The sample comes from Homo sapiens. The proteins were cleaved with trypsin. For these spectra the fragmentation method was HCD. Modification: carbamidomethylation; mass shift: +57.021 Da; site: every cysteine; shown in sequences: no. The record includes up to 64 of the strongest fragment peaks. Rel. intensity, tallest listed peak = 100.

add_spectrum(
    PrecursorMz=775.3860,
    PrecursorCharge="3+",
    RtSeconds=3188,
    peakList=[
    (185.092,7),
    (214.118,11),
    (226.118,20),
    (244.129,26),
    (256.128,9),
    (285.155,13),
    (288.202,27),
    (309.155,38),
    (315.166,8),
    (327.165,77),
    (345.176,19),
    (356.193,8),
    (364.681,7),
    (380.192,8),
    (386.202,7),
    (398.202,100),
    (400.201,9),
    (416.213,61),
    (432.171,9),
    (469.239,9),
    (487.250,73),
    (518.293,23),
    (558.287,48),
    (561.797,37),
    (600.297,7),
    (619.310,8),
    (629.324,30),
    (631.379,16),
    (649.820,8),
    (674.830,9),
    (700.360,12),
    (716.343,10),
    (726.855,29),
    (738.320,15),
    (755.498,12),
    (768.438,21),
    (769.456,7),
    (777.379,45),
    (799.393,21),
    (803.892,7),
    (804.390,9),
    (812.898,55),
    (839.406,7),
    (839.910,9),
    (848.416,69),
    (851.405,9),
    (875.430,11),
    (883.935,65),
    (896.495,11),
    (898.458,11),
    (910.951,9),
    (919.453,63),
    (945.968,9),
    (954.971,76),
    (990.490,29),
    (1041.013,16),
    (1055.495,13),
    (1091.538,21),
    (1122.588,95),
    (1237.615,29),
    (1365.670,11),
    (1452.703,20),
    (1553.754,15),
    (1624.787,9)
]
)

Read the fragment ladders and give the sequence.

The precursor has m/z 775.3860 and charge 3+, which gives a neutral mass of 2323.136 Da.

y series from the C-terminal end, starting value H2O + H+ (19.018):
y2 288.202: +269.184 = a mass that would fit L/I + R
y4 518.293: +230.091 = a mass that would fit E + T, or M + V
y5 631.379: +113.086 = L/I
y6 768.438: +137.059 = H
y7 896.495: +128.057 = Q
y9 1122.588: +226.093 = a mass that would fit E + P
y10 1237.615: +115.027 = D
y11 1365.670: +128.055 = Q
y12 1452.703: +87.033 = S
y13 1553.754: +101.051 = T
y14 1624.787: +71.033 = A
Mass difference, last y ion to MH+: 699.36 = a gap, left open

b series (read from the N-terminus; start 1.007, a proton):
b2 244.129: +243.122 = a mass that would fit D + K, or R + S
b3 345.176: +101.047 = T
b4 416.213: +71.037 = A
b5 487.250: +71.037 = A
b6 558.287: +71.037 = A
b7 629.324: +71.037 = A
b8 700.360: +71.036 = A

Reading, N- to C-terminus: {243.122}TAAAAAATSQD{226.093}QHL{230.091}{269.184} (unresolved stretches are given as masses). L is written for L/I.

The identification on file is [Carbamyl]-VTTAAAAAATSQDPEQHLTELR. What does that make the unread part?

243.122 = [Carbamyl]-VT (calculated 243.122)
226.093 = PE (calculated 226.095)
230.091 = TE (calculated 230.090)
269.184 = LR (calculated 269.185)
The peptide's calculated mass is 2323.140 Da.

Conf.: very strong
Peak labels:
| m/z | ion |
|---|---|
| 214.118 | AAA internal |
| 226.118 | b2-H2O |
| 244.129 | b2 |
| 285.155 | AAAA internal |
| 288.202 | y2 |
| 315.166 | TAAA internal |
| 327.165 | b3-H2O |
| 345.176 | b3 |
| 398.202 | b4-H2O |
| 416.213 | b4 |
| 432.171 | TSQD internal |
| 469.239 | b5-H2O |
| 487.250 | b5 |
| 518.293 | y4 |
| 558.287 | b6 |
| 561.797 | y9++ |
| 619.310 | y10++ |
| 629.324 | b7 |
| 631.379 | y5 |
| 674.830 | y11-NH3++ |
| 700.360 | b8 |
| 726.855 | y12++ |
| 768.438 | y6 |
| 777.379 | y13++ |
| 803.892 | y14-H2O++ |
| 804.390 | y14-NH3++ |
| 812.898 | y14++ |
| 839.406 | y15-H2O++ |
| 839.910 | y15-NH3++ |
| 848.416 | y15++ |
| 875.430 | y16-NH3++ |
| 883.935 | y16++ |
| 896.495 | y7 |
| 919.453 | y17++ |
| 945.968 | y18-H2O++ |
| 954.971 | y18++ |
| 990.490 | y19++ |
| 1041.013 | y20++ |
| 1091.538 | y21++ |
| 1122.588 | y9 |
| 1237.615 | y10 |
| 1365.670 | y11 |
| 1452.703 | y12 |
| 1553.754 | y13 |
| 1624.787 | y14 |